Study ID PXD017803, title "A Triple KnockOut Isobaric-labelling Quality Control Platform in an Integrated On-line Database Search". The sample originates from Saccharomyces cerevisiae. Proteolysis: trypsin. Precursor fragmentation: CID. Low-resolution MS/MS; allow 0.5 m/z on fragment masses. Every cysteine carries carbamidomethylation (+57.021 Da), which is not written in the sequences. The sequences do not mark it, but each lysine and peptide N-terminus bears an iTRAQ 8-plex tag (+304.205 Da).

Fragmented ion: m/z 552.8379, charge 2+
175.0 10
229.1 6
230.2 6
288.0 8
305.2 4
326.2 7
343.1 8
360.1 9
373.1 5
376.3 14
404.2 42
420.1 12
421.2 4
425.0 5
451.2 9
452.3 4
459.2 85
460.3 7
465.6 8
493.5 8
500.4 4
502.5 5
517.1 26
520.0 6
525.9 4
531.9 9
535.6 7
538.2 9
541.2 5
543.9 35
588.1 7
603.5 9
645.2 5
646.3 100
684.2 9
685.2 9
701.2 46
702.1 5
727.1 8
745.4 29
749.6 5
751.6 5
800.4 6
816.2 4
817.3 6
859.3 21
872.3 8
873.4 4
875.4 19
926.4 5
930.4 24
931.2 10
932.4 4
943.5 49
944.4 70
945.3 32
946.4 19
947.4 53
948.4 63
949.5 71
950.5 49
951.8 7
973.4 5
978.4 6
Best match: VIEVNAR
Confidence: secure
Mods: only the fixed ones; Calculated mass: 1103.6606 Da; Intensity explained: 40%; Bond coverage: 6 of 6; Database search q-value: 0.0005; Protein's organism: Saccharomyces cerevisiae
Ions assigned: y1 at 175.0, y2-NH3 at 229.1, y3-NH3 at 343.1, y3 at 360.1, b1 at 404.2, y4 at 459.2, y4 M+1 at 460.3, precursor-H2O 2+ at 543.9, y5 at 588.1, b3 at 646.3, y6-NH3 at 684.2, y6 at 701.2, y6 M+1 at 702.1, b4 at 745.4, b5 at 859.3, b6 at 930.4, b6 M+1 at 931.2